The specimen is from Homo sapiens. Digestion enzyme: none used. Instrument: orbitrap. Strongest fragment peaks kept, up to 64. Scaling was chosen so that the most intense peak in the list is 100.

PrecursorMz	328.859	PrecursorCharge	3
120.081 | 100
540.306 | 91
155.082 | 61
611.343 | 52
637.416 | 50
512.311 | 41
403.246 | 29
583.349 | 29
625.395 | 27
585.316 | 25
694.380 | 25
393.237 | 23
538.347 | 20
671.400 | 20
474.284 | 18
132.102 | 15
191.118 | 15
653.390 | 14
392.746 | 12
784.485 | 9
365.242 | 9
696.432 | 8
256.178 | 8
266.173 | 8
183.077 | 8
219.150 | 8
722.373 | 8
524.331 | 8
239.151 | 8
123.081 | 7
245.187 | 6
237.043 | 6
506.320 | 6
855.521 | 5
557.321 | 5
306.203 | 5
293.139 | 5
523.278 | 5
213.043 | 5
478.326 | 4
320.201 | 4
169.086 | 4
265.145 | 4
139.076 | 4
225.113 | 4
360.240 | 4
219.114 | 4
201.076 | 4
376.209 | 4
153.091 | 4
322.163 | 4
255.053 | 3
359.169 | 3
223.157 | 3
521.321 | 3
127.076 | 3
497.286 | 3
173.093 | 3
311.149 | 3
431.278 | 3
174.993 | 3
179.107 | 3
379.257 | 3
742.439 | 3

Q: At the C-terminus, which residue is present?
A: Leucine or isoleucine, symbol L/I.

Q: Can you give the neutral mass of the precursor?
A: Subtract 1.00728 from the m/z and multiply the result by 3: 983.555 Da.

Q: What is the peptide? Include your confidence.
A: EAFVRHIL - 0.99

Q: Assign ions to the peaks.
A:
132.10 y1
245.19 y2
538.35 y4
637.42 y5
784.49 y6
392.75 y6^2
855.52 y7
521.32 y4-NH3
183.08 b2-H2O
585.32 b5-H2O
722.37 b6-H2O
173.09 a2
393.24 internal VRH
403.25 internal FVR
474.28 internal AFVR
506.32 internal VRHI
540.31 internal FVRH
120.08 imm. F

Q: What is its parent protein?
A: Myosin light polypeptide 6 (MYL6, P60660), residues 142 to 149.

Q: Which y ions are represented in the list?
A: y1, y2, y4, y5, y6 and y7.